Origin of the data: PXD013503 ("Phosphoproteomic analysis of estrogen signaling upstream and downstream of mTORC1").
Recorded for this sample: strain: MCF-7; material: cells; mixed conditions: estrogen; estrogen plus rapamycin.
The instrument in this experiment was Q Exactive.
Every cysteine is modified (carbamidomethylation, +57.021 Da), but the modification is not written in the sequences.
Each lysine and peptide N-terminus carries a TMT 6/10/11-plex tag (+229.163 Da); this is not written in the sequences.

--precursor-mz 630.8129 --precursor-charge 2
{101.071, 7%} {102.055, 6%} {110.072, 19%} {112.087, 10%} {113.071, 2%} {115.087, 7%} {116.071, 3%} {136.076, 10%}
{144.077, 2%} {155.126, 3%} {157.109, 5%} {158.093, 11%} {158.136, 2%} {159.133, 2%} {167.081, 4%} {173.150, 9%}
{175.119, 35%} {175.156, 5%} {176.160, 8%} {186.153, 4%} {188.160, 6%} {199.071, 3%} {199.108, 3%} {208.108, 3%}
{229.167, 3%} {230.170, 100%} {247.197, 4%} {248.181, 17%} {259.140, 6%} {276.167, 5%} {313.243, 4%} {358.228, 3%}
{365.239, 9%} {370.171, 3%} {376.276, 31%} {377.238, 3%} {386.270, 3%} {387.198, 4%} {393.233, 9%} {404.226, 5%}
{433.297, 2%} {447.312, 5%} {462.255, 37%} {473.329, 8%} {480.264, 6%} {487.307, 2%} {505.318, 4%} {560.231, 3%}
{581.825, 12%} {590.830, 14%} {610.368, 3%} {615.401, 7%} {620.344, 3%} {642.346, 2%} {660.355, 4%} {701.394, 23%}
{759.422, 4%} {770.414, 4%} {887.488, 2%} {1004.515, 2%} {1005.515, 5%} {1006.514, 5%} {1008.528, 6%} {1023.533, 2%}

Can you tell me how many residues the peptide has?
Peptide length = 8 residues.

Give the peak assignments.
- 175.119: y1 +R
- 276.167: y2 +T
- 404.226: y3 +Q
- 701.394: y6 +PTV
- 393.233: b1 +Y
- 560.231: b2 +S(ph)
- 157.109: y1-H2O
- 158.093: y1-NH3
- 259.140: y2-NH3
- 387.198: y3-NH3
- 770.414: y7-H3PO4
- 462.255: b2-H3PO4
- 660.355: b4-H3PO4
- 759.422: b5-H3PO4
- 887.488: b6-H3PO4
- 365.239: a1
- 581.825: prec-H3PO4²⁺
- 101.071: imm(Q)
- 112.087: imm(R-NH3)
- 136.076: imm(Y)
- 230.170: whole tag

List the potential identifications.
YS(ph)PTVQTR [99%]

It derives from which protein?
Periplakin (PPL, O60437), residues 13 to 20.